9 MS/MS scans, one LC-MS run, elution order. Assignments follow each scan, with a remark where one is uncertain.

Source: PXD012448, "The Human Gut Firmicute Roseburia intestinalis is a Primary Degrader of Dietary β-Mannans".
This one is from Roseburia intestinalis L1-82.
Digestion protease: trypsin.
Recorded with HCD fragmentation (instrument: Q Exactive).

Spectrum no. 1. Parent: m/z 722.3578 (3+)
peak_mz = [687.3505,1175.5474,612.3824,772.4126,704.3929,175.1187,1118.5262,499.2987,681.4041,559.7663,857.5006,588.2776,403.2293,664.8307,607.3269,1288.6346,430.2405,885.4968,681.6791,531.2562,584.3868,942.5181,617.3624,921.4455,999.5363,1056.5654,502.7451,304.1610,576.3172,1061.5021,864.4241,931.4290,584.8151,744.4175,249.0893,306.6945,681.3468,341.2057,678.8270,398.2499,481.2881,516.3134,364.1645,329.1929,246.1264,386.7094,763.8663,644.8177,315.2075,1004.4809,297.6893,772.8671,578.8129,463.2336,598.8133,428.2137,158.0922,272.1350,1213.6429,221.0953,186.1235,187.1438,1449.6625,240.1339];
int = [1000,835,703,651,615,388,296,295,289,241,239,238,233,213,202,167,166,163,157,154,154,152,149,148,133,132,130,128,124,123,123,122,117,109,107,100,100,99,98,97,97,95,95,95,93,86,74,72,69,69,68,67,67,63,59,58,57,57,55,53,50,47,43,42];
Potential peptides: unidentified

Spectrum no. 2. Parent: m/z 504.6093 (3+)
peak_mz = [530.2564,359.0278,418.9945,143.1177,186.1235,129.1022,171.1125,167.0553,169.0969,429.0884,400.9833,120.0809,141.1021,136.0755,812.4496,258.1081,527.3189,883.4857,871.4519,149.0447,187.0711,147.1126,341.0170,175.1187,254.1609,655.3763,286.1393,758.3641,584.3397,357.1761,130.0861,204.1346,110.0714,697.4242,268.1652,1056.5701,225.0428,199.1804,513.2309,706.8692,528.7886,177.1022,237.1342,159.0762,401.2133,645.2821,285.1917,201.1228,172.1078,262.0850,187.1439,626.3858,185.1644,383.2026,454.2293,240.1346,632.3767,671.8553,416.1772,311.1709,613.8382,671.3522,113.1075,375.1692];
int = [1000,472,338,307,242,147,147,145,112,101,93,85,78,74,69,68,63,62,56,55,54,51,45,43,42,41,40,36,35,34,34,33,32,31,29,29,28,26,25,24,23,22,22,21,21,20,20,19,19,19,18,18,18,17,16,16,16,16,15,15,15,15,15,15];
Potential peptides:
1) VADAVK(cam)IIDPREE (prob. 75%)
Peak labels: 530.2564 (y4), 645.2821 (y5), 758.3641 (y6), 871.4519 (y7), 1056.5701 (y8), 528.7886 (y8++), 613.8382 (y10++), 671.3522 (y11++), 706.8692 (y12++), 171.1125 (b2), 286.1393 (b3), 357.1761 (b4), 416.1772 (y3-NH3), 513.2309 (y4-NH3), 143.1177 (a2), 258.1081 (int ADA), 383.2026 (int PRE), 527.3189 (int K(cam)IID), 671.8553 (y11++ 13C)

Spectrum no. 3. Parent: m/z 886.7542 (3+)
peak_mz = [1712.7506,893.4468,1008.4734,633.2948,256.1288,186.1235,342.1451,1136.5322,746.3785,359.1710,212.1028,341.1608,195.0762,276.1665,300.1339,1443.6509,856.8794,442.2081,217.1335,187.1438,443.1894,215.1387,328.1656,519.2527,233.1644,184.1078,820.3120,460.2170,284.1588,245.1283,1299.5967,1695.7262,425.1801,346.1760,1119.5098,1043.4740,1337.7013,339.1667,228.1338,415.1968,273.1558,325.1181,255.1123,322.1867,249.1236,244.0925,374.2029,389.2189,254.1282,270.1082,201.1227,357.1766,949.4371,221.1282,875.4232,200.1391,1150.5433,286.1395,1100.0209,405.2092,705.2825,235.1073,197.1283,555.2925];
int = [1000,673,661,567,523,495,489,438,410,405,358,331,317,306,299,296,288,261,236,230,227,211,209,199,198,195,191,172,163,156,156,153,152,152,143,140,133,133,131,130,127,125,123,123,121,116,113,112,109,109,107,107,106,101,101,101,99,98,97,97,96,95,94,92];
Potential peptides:
1) NPFTLTSK(cam)PGDGSYQDFLNNETR (prob. 90%)
Error: +1.9 ppm
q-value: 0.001
Order taken from the database: N1-P2, T6-S7, P9-D11, G12-S13, T22-R23
Peak labels: 276.1665 (y2), 405.2092 (y3), 519.2527 (y4), 633.2948 (y5), 746.3785 (y6), 893.4468 (y7), 1008.4734 (y8), 1136.5322 (y9), 1299.5967 (y10), 1443.6509 (y12), 1712.7506 (y15), 856.8794 (y15++), 949.4371 (y16++), 1043.4740 (y18++), 1100.0209 (y19++), 1150.5433 (y20++), 212.1028 (b2), 359.1710 (b3), 460.2170 (b4), 1119.5098 (y9-NH3), 1695.7262 (y15-NH3), 195.0762 (b2-NH3), 341.1608 (b3-H2O), 342.1451 (b3-NH3), 442.2081 (b4-H2O), 443.1894 (b4-NH3), 555.2925 (b5-H2O), 184.1078 (a2), 187.1438 (int TL-CO), 197.1283 (int TL-H2O), 200.1391 (int LN-CO), 215.1387 (int TL), 217.1335 (int PF-CO), 221.1282 (int FT-CO), 228.1338 (int LN), 244.0925 (int QD), 245.1283 (int PF), 249.1236 (int FT), 270.1082 (int PGD), 273.1558 (int SK(cam)), 328.1656 (int PFT-H2O), 346.1760 (int PFT), 374.2029 (int TSK(cam))

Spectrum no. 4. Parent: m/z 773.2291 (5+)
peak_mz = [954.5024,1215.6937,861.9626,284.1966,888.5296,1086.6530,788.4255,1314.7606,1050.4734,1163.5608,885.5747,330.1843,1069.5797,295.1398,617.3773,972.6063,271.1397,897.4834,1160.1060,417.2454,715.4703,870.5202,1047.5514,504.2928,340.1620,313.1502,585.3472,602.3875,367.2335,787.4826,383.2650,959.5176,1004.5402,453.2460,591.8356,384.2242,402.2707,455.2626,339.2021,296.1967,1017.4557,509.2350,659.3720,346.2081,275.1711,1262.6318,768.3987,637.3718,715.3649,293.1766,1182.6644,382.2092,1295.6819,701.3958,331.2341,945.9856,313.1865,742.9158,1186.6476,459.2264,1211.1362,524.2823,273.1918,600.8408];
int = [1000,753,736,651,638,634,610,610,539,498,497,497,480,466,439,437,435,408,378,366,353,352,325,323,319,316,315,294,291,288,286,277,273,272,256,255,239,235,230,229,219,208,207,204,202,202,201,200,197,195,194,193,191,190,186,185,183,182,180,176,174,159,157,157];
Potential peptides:
1) AIAQASIPVVAHLGLTPQSVNAFGGFKVQGKDIEAAQK with an M+1 precursor (prob. 90%)
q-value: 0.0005
Order taken from the database: A1-Q4, S6-I7, P8-L13, G14-T16, P17-Q18, S19-V20, G24-K27, V28-Q29, G30-D32, I33-E34, Q37-K38
Peak labels: 275.1711 (y2), 346.2081 (y3), 417.2454 (y4), 659.3720 (y6), 959.5176 (y9), 1186.6476 (y11), 788.4255 (y15++), 861.9626 (y16++), 897.4834 (y17++), 954.5024 (y18++), 1047.5514 (y20++), 1160.1060 (y22++), 1295.6819 (y25++), 1069.5797 (y31+++), 384.2242 (b4), 455.2626 (b5), 945.9856 (y18-NH3++), 524.2823 (b6-H2O), 637.3718 (b7-H2O), 271.1397 (int AQA), 284.1966 (int LGL), 295.1398 (int PQS-H2O), 296.1967 (int PVV), 313.1502 (int PQS), 313.1865 (int IAQ), 367.2335 (int PVVA), 504.2928 (int PVVAH), 617.3773 (int PVVAHL)

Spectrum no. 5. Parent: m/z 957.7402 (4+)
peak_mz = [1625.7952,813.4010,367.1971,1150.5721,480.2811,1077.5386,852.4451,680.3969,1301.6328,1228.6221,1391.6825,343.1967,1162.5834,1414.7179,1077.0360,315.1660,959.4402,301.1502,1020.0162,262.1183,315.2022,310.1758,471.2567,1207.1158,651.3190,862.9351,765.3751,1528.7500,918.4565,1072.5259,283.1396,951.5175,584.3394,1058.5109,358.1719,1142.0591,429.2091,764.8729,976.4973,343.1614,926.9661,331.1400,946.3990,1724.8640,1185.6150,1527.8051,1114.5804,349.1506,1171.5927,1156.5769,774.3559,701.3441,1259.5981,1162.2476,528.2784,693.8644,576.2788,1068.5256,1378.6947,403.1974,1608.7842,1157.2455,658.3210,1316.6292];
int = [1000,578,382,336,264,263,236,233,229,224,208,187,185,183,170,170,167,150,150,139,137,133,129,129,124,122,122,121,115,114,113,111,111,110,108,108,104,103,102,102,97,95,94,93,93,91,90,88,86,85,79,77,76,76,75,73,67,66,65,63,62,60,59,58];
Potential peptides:
1) GSVVGNSTELKNDIIFNSVQVPHYNYVGDSILGYK with an M+1 precursor (prob. 99%)
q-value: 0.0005
Order taken from the database: G1-V4, G5-D13, G28-D29, S30-I31, Y34-K35
Peak labels: 310.1758 (y2), 367.1971 (y3), 480.2811 (y4), 680.3969 (y6), 852.4451 (y8), 951.5175 (y9), 1114.5804 (y10), 1228.6221 (y11), 1391.6825 (y12), 1528.7500 (y13), 764.8729 (y13++), 1625.7952 (y14), 813.4010 (y14++), 1724.8640 (y15), 862.9351 (y15++), 926.9661 (y16++), 976.4973 (y17++), 1020.0162 (y18++), 1077.0360 (y19++), 1150.5721 (y20++), 1207.1158 (y21++), 1162.2476 (y31+++), 343.1967 (b4), 1301.6328 (b13), 651.3190 (b13++), 1414.7179 (b14), 1527.8051 (b15), 918.4565 (y16-NH3++), 1068.5256 (y19-NH3++), 1142.0591 (y20-NH3++), 315.2022 (a4), 262.1183 (int FN), 283.1396 (int NSV-H2O), 301.1502 (int NSV), 315.1660 (int SVQ), 331.1400 (int FNS-H2O), 343.1614 (int NDI), 349.1506 (int FNS), 358.1719 (int KND), 429.2091 (int NSVQ), 471.2567 (int LKND), 774.3559 (int PHYNYV), 765.3751 (y13++ 13C), 1077.5386 (y19++ 13C), 1162.5834 (y31+++ 13C)

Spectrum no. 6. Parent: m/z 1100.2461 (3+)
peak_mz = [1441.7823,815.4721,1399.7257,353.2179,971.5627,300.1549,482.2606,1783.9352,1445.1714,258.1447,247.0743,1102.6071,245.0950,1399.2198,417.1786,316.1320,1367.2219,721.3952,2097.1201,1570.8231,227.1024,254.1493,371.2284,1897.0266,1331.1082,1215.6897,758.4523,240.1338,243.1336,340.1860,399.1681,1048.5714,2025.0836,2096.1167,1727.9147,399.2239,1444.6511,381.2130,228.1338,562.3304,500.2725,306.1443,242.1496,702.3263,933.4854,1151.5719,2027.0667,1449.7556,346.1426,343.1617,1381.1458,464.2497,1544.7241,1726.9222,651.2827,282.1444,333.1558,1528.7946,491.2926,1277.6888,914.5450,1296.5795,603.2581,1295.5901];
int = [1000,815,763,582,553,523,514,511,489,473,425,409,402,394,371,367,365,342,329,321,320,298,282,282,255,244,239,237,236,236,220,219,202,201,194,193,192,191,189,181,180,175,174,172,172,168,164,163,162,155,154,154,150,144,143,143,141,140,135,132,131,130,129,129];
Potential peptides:
1) ELGVTPM(ox)ATWVAGALGGVEPEIMGVGPVASTRK with an M+2 precursor (prob. 90%)
2) ELGVTPMATW(ox)VAGALGGVEPEIMGVGPVASTRK with an M+2 precursor (prob. 10%)
Too few site-determining ions to place the modification firmly.
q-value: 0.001
Order taken from the database: E1-L2, P6-V11, G13-A14, G17-E19, P20-E21, P27-V28, S30-K33
Peak labels for the first candidate: 491.2926 (y4), 562.3304 (y5), 758.4523 (y7), 815.4721 (y8), 914.5450 (y9), 971.5627 (y10), 1102.6071 (y11), 1215.6897 (y12), 1441.7823 (y14), 721.3952 (y14++), 1726.9222 (y17), 1783.9352 (y18), 1897.0266 (y19), 2025.0836 (y21), 2096.1167 (y22), 1048.5714 (y22++), 1399.2198 (y28++), 1449.7556 (y29++), 243.1336 (b2), 300.1549 (b3), 399.2239 (b4), 500.2725 (b5), 1367.2219 (y28-CH4SO++), 282.1444 (b3-H2O), 381.2130 (b4-H2O), 482.2606 (b5-H2O), 371.2284 (a4), 227.1024 (int EP), 228.1338 (int VAG), 240.1338 (int GVT-H2O), 242.1496 (int GAL), 245.0950 (int PM(ox)), 254.1493 (int VGP), 258.1447 (int GVT), 316.1320 (int PM(ox)A), 340.1860 (int PEI), 343.1617 (int GGVE), 346.1426 (int TPM(ox)), 353.2179 (int VGPV), 417.1786 (int TPM(ox)A), 603.2581 (int PM(ox)ATW), 702.3263 (int PM(ox)ATWV), 1399.7257 (y28++ 13C), 1727.9147 (y17 13C), 2097.1201 (y22 13C)

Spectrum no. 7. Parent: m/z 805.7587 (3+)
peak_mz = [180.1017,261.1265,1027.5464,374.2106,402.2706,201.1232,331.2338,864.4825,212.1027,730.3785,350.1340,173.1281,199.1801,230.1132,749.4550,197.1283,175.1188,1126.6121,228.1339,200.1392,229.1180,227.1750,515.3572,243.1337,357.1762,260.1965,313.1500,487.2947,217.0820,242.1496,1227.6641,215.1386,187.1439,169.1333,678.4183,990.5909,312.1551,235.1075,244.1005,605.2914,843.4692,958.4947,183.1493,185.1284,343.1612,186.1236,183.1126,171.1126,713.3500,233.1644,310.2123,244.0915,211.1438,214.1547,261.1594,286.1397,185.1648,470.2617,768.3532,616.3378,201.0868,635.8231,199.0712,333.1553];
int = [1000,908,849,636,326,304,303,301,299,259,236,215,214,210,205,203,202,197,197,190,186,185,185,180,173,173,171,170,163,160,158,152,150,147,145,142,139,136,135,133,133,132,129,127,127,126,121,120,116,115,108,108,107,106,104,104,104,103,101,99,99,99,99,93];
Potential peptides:
1) LM(ox)ILENLDTQTVYDAYIAALK with an M+1 precursor (prob. 99%)
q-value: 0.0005
Order taken from the database: L1-M2, T9-Q10, L20-K21
Peak labels: 260.1965 (y2), 331.2338 (y3), 402.2706 (y4), 515.3572 (y5), 678.4183 (y6), 749.4550 (y7), 864.4825 (y8), 1027.5464 (y9), 1126.6121 (y10), 1227.6641 (y11), 261.1265 (b2), 374.2106 (b3), 487.2947 (b4), 616.3378 (b5), 730.3785 (b6), 843.4692 (b7), 958.4947 (b8), 197.1283 (b2-CH4SO), 310.2123 (b3-CH4SO), 713.3500 (b6-NH3), 173.1281 (int TV-CO), 183.1126 (int TV-H2O), 185.1284 (int IA), 199.0712 (int DT-H2O), 199.1801 (int IL-CO), 200.1392 (int NL-CO), 201.1232 (int TV), 212.1027 (int TQ-H2O), 215.1386 (int LE-CO), 217.0820 (int DT), 227.1750 (int IL), 228.1339 (int NL), 229.1180 (int LD), 230.1132 (int TQ), 235.1075 (int AY), 243.1337 (int LE), 244.0915 (int EN), 343.1612 (int NLD), 350.1340 (int YDA), 357.1762 (int LEN), 470.2617 (int ILEN)

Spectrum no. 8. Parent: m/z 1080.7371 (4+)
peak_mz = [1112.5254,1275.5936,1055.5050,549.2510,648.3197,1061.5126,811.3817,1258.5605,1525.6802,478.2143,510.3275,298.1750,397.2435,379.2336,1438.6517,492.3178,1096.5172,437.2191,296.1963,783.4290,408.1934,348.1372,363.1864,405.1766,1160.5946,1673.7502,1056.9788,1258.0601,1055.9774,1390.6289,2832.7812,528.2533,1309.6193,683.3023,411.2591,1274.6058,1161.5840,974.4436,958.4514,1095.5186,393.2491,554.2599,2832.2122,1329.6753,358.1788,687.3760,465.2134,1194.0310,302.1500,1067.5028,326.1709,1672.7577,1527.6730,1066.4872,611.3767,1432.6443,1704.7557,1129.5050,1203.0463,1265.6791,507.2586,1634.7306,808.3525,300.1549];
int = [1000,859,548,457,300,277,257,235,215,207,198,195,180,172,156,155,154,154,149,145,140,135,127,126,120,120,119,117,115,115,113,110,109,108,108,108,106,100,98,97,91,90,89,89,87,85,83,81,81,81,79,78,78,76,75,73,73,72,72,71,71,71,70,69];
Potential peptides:
1) VPVTITGDYDVDDQDAKDYFEQMFSYYGPFYVADDTK with an M+2 precursor (prob. 98%)
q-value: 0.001
Order taken from the database: V1-V3, G7-D8, Y9-D10, V11-D13, Q14-A16, K17-D18, D35-K37
Peak labels: 363.1864 (y3), 478.2143 (y4), 549.2510 (y5), 648.3197 (y6), 811.3817 (y7), 958.4514 (y8), 1055.5050 (y9), 528.2533 (y9++), 1112.5254 (y10), 1438.6517 (y12), 1525.6802 (y13), 1672.7577 (y14), 296.1963 (b3), 397.2435 (b4), 510.3275 (b5), 611.3767 (b6), 783.4290 (b8), 1061.5126 (b10), 1390.6289 (b13), 1704.7557 (b16), 974.4436 (b18++), 1055.9774 (b19++), 1129.5050 (b20++), 1194.0310 (b21++), 1258.0601 (b22++), 1258.5605 (y11-NH3), 379.2336 (b4-H2O), 492.3178 (b5-H2O), 298.1750 (int PVT), 302.1500 (int GPF), 405.1766 (int FEQ), 408.1934 (int PFY), 411.2591 (int PVTI), 465.2134 (int YGPF), 507.2586 (int PFYV), 554.2599 (int KDYF), 1673.7502 (y14 13C)

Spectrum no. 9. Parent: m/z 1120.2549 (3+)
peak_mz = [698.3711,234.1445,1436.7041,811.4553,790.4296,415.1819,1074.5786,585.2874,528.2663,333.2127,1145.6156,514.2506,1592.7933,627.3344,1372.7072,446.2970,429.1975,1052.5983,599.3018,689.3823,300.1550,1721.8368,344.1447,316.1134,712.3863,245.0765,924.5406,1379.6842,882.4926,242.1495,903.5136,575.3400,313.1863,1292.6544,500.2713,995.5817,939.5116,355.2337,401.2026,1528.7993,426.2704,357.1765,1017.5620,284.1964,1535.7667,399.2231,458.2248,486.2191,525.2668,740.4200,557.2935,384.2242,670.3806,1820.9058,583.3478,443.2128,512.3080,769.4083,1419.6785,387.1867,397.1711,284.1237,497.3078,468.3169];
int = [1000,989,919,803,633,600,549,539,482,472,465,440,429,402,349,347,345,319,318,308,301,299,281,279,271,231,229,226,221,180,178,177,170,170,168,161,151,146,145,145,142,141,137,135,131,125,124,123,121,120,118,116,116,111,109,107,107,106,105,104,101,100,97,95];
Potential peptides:
1) IADEVVAIIAGLAATEVEGVGSM(ox)AGNITNELVSK with an M+1 precursor (prob. 99%)
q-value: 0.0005
Order taken from the database: I1-D3, L12-E16, S33-K34
Peak labels: 234.1445 (y2), 333.2127 (y3), 446.2970 (y4), 575.3400 (y5), 689.3823 (y6), 790.4296 (y7), 903.5136 (y8), 1017.5620 (y9), 1074.5786 (y10), 1145.6156 (y11), 1292.6544 (y12), 1379.6842 (y13), 1436.7041 (y14), 1535.7667 (y15), 1592.7933 (y16), 1721.8368 (y17), 1820.9058 (y18), 300.1550 (b3), 429.1975 (b4), 528.2663 (b5), 627.3344 (b6), 698.3711 (b7), 811.4553 (b8), 924.5406 (b9), 995.5817 (b10), 1052.5983 (b11), 500.2713 (y9-H2O++), 1372.7072 (y14-CH4SO), 1419.6785 (y14-NH3), 1528.7993 (y16-CH4SO), 401.2026 (a4), 670.3806 (a7), 242.1495 (int IAG), 245.0765 (int DE), 284.1964 (int VAI), 313.1863 (int AGLA), 316.1134 (int ADE), 344.1447 (int DEV), 355.2337 (int IIAG), 357.1765 (int NEL), 399.2231 (int EVVA), 415.1819 (int ADEV), 443.2128 (int DEVV), 458.2248 (int ITNE)